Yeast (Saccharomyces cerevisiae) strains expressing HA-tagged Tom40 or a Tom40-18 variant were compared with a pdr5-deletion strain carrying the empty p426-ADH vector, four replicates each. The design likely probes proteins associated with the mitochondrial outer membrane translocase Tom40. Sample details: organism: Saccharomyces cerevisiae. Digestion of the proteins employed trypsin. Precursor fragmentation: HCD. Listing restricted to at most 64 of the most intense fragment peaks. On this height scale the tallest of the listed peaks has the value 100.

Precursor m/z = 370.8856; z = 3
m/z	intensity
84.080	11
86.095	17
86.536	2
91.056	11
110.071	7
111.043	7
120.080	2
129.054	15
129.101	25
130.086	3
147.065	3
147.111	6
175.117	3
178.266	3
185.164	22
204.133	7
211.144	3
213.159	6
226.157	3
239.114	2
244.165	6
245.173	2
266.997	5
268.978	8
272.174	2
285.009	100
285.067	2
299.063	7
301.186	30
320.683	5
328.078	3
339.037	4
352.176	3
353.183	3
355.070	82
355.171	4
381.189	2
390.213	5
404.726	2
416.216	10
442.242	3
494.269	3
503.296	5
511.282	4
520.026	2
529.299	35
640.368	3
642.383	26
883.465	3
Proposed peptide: VKGSVHLWGK (confidence 90%)
Mods: none | Formula: C52H83N15O12 | Matched intensity: 20% | Bonds covered: 6 of 9 | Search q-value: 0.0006
Ion assignments: y1 +K at 147.111, y2 +G at 204.133, y3 +W at 390.213, y4 +L at 503.296, y5 +H at 640.368, y5^2 at 320.683, y8 +GSV at 883.465, y8^2 at 442.242, y1-18 at 129.101, y1-17 at 130.086, y7-18^2 at 404.726, b2-17 at 211.144, Imm-K-17 at 84.080, Imm-L/I at 86.095, Imm-H at 110.071